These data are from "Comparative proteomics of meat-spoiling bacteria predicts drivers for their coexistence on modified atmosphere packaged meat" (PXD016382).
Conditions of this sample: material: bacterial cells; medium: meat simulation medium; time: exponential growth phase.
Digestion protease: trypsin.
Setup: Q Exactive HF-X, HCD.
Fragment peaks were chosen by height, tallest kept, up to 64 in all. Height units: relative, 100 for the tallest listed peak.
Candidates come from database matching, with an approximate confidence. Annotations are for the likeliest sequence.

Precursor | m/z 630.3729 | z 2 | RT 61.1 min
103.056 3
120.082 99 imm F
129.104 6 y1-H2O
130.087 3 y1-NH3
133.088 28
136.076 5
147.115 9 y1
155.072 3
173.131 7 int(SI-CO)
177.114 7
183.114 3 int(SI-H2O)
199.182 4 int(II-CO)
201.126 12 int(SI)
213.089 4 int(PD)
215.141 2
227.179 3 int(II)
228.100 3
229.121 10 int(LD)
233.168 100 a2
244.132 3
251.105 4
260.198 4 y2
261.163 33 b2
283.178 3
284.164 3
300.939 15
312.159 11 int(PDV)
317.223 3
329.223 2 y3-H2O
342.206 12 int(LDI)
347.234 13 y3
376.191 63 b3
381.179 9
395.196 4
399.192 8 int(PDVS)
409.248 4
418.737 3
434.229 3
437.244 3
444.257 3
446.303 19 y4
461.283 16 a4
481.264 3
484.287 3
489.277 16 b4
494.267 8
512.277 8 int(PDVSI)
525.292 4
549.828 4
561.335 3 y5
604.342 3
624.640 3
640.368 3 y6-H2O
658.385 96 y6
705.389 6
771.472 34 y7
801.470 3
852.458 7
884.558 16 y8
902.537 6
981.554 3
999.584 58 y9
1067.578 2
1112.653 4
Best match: FLDIIPDVSIK [firm]
Molecular formula: C60H98N12O17; Calculated monoisotopic mass: 1258.7173 Da; Error: +11.1 ppm; Intensity explained: 80%; Backbone bonds with an ion: 9 of 10; Neutral mass: 1258.731 Da